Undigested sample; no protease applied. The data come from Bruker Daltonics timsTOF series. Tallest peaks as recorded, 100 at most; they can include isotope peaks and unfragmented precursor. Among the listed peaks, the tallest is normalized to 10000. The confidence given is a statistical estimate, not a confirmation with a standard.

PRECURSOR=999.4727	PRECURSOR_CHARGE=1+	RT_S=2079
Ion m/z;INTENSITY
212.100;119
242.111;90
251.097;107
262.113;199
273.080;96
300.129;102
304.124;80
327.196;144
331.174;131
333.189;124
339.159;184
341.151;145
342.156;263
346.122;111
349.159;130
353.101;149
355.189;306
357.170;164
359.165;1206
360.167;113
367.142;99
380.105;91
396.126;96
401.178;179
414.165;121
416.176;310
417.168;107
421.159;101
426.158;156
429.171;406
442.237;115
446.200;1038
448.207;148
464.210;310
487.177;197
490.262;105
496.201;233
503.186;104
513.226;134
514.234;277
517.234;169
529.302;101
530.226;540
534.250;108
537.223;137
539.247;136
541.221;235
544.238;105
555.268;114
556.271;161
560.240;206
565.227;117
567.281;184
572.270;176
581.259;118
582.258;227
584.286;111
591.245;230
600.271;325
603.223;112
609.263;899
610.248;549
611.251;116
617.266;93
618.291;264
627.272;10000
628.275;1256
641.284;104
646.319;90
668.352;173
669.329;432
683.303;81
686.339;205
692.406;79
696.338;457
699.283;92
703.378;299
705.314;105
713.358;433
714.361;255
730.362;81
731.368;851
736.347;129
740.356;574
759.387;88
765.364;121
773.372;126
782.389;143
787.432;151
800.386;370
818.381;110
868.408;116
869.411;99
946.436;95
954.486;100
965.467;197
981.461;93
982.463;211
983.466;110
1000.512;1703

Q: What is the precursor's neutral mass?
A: Subtract 1.00728 from the m/z and multiply the result by 1: 998.465 Da.

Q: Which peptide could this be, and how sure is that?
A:
1) ATSIPNFSY, probability 0.99

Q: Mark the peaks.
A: 212.10 int. PN, 251.10 y2-H2O, 262.11 int. NF, 355.19 b4-H2O, 359.17 int. PNF, 360.17 int. PNF iso1, 416.18 y3, 446.20 int. PNFS, 530.23 y4, 567.28 b6-NH3, 584.29 b6, 609.26 y5-H2O, 610.25 y5-NH3, 611.25 y5-NH3 iso1, 627.27 y5, 628.28 y5 iso1, 703.38 a7, 713.36 b7-H2O, 714.36 b7-H2O iso1, 731.37 b7, 740.36 y6, 800.39 b8-H2O, 818.38 b8, 981.46 parent-H2O, 982.46 parent-NH3, 983.47 parent-NH3 iso1

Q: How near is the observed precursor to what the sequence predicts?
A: We calculate m/z 999.4782, so the error is -5.5 ppm.